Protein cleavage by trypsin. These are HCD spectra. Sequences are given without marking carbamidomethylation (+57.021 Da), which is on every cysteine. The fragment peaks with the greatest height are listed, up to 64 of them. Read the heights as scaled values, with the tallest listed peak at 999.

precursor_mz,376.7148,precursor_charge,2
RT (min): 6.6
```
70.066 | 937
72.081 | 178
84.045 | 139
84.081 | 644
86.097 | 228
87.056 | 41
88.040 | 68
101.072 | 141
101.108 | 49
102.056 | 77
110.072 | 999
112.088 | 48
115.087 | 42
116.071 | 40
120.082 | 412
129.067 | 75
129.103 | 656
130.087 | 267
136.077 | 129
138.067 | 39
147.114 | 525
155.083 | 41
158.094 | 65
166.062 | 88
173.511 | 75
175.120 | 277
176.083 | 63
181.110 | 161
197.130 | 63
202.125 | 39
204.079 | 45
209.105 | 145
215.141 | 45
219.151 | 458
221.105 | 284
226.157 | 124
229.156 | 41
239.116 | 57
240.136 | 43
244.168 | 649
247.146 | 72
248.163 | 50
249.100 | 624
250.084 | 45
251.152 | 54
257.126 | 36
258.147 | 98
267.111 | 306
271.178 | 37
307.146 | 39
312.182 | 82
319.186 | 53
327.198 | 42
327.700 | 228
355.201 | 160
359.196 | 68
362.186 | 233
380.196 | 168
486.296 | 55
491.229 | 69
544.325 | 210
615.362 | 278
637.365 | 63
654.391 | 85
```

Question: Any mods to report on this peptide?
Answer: No reportable modification.

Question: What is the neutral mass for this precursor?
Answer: Taking the proton mass 1.00728 off the m/z and then multiplying by 2 gives 751.415 Da.

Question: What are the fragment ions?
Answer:
84.045,immonium Q-NH3
86.097,immonium L/I
101.072,immonium Q
110.072,immonium H
112.088,immonium R-NH3
158.094,y1-NH3+
175.120,y1+
181.110,a2+
209.105,b2+
257.126,GAQ internal
271.178,y2-NH3+
544.325,y5+
615.362,y6+

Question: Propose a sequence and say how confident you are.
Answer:
- HAGAQLR	85%

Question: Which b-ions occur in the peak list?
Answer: b2.